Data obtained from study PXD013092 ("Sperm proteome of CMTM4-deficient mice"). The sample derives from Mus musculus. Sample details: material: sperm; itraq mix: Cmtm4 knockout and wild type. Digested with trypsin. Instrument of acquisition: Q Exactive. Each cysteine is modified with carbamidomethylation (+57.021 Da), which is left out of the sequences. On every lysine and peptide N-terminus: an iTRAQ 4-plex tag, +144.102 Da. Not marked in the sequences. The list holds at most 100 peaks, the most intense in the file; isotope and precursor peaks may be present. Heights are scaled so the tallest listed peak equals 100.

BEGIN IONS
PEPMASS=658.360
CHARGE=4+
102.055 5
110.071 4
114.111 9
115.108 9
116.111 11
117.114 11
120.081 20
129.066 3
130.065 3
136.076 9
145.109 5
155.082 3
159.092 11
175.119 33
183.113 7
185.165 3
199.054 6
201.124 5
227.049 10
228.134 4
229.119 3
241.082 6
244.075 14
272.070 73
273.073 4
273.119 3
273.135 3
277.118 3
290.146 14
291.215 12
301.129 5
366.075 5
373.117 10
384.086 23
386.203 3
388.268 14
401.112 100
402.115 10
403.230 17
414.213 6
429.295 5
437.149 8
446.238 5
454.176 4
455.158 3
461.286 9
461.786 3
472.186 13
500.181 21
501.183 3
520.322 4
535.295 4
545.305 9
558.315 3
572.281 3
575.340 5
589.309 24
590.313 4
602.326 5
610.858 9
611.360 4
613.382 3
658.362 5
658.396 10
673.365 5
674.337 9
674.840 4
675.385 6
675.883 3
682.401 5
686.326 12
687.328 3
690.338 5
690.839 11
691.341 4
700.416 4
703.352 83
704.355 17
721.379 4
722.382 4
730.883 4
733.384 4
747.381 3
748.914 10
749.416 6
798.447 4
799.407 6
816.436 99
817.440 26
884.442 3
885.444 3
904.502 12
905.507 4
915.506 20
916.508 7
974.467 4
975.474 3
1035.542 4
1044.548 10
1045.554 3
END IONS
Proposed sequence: ILGQGSFGMVFEAIDKETGAK
Estimated confidence: 90%
Modifications: only the fixed ones | Calculated mass: 2629.4151 Da | Share of listed intensity explained: 17% | Protein match: Serine/threonine-protein kinase 33 (Stk33, Q924X7) | Residues whose order the peaks leave open: I1-G5, F7-G8, I14-D15, K16-E17, T18-A20
Labelled peaks: 102.055: Imm-E; 114.111: reporter; 115.108: reporter; 116.111: reporter; 117.114: reporter; 120.081: Imm-F; 145.109: intact tag; 291.215: y1; 461.286: y6²⁺; 461.786: y6²⁺ 13C; 520.322: y4; 575.340: y8²⁺; 610.858: y9²⁺; 611.360: y9²⁺ 13C; 613.382: b5; 658.362: precursor⁴⁺; 675.385: y10²⁺; 675.883: y10²⁺ 13C; 682.401: b6-H2O; 700.416: b6; 748.914: y11²⁺; 749.416: y11²⁺ 13C; 798.447: y12²⁺; 904.502: b8; 905.507: b8 13C; 1035.542: b9